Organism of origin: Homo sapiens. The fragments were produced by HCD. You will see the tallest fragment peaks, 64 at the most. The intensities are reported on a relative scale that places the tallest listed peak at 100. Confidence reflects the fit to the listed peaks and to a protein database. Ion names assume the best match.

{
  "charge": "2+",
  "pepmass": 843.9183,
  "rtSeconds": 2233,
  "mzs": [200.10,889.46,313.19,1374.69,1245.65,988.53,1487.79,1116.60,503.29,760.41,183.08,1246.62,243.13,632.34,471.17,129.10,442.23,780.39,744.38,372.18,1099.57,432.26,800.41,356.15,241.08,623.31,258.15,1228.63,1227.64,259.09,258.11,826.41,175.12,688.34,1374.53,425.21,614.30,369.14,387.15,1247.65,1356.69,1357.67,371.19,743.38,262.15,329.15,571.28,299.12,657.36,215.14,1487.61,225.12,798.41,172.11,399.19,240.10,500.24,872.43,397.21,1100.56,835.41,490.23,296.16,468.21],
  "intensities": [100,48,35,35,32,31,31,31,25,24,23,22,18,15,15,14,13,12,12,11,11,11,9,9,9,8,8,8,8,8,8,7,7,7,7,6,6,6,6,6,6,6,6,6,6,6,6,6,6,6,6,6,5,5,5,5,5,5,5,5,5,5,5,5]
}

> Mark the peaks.
129.10 (y(1)-H2O) | 172.11 (a(2)) | 183.08 (b(2)-NH3) | 200.10 (b(2)) | 258.15 (y(2)-H2O) | 296.16 (b(3)-NH3) | 313.19 (b(3)) | 329.15 (int QEA) | 369.14 (int EEQ-H2O) | 371.19 (int QLE) | 372.18 (int LEE) | 387.15 (int EEQ) | 425.21 (b(4)-NH3) | 432.26 (y(3)) | 442.23 (b(4)) | 500.24 (int QLEE) | 503.29 (y(4)) | 571.28 (b(5)) | 614.30 (y(10)-H2O^2) | 623.31 (y(10)^2) | 632.34 (y(5)) | 743.38 (y(6)-NH3) | 744.38 (y(12)^2) | 760.41 (y(6)) | 780.39 (b(7)-H2O) | 798.41 (b(7)) | 835.41 (precursor-NH3^2)

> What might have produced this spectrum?
AQLEEQVEQEAREK
How sure: confident